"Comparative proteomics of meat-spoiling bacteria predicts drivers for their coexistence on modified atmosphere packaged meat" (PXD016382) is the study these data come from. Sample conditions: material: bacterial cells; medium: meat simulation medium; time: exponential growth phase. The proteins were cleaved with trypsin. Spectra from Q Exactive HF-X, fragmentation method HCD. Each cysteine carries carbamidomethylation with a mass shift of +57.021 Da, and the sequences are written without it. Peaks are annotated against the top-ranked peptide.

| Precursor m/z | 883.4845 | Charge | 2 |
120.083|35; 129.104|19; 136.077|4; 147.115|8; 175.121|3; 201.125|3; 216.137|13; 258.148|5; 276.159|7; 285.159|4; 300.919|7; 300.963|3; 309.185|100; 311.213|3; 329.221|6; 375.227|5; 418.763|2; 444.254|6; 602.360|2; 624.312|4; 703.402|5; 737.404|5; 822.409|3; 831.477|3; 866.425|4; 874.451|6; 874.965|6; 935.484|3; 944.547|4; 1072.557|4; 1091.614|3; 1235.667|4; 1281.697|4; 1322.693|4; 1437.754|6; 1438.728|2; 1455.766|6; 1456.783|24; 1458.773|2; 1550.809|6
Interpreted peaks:
imm(F): 120.083
y1-H2O: 129.104
y1: 147.115
b2: 216.137
y2-H2O: 258.148
y2: 276.159
b3-H2O: 311.213
b3: 329.221
y3: 375.227
b4: 444.254
y5: 602.360
y6: 703.402
b8: 822.409
y7: 831.477
parent-H2O^2+: 874.451
parent-NH3^2+: 874.965
b9: 935.484
y8: 944.547
y9: 1091.614
y11: 1235.667
y12: 1322.693
y13: 1437.754
y14: 1550.809
Potential peptides:
- SKLDSGSFLQTNLVEK | 99%
Modifications: none | Theoretical neutral mass: 1764.9258 Da | Mass error: +16.2 ppm | Share of listed intensity explained: 47% | Cleavages seen: 12 of 15 | Taxon: Carnobacterium maltaromaticum | Order not fixed by the main ion series: S1-K2, G6-S7, N12-L13